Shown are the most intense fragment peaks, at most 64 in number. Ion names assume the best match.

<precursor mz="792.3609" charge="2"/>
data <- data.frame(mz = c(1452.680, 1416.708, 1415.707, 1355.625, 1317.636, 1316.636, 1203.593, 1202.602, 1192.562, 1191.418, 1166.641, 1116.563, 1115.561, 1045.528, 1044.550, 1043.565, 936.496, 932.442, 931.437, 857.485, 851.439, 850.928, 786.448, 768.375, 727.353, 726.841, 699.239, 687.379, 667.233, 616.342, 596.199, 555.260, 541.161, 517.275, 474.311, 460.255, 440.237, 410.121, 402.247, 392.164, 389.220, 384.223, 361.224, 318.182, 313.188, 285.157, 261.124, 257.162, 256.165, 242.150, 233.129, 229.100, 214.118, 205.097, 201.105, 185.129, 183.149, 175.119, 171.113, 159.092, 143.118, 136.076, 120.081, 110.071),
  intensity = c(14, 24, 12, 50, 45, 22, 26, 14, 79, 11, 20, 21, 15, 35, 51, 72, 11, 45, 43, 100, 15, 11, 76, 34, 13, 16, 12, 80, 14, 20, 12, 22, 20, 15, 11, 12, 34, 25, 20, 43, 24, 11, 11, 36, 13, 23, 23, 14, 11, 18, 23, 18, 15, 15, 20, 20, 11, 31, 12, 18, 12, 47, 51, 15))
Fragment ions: y1 +R = 175.119; y3 +NL = 402.247; y4 +D = 517.275; y5 +V = 616.342; y6 +A = 687.379; y7 +V = 786.448; y8 +A = 857.485; y9 +W = 1043.565; y10 +C(+45.99) = 1192.562; y11 +Y = 1355.625; y12 +P = 1452.680; y12++ = 726.841; b2 +MP = 229.100; b3 +Y = 392.164; b4 +C(+45.99) = 541.161; a2 = 201.105; AV-CO internal = 143.118; AV internal = 171.113; PY-CO internal = 233.129; AVA internal = 242.150; PY internal = 261.124; PYC(+45.99) internal = 410.121; PYC(+45.99)W internal = 596.199; PYC(+45.99)WA internal = 667.233; imm. Y = 136.076; imm. W = 159.092
Peptide call: MPYC(+45.99)WAVAVDNLR - secure, 99%
Molecular formula: C70H106N18O18S3; Calculated monoisotopic mass: 1582.7095 Da; Error: -1.4 ppm; Share of listed intensity explained: 51%; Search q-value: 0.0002
Probable second peptide in the scan: FGLALAVAGGVVNSALYNVDAGHR (3+), giving b2 = 205.097; b3 = 318.182; b4 = 389.220; y4 = 440.237; y5 = 555.260; y7 = 768.375; y8 = 931.437; y10 = 1115.561; y12 = 1316.636; y13 = 1415.707

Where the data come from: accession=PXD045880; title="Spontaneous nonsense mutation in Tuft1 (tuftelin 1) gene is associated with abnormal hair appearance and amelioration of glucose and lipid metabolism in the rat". The material is from Rattus norvegicus. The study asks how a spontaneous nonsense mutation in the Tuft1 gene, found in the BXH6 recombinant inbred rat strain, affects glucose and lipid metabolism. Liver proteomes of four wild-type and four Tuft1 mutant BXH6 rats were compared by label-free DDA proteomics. Recorded for this sample: strain: BXH6 recombinant inbred; material: liver; genotype: wild type. Cleaved with trypsin. Fragmentation: HCD; instrument: Orbitrap Exploris 480.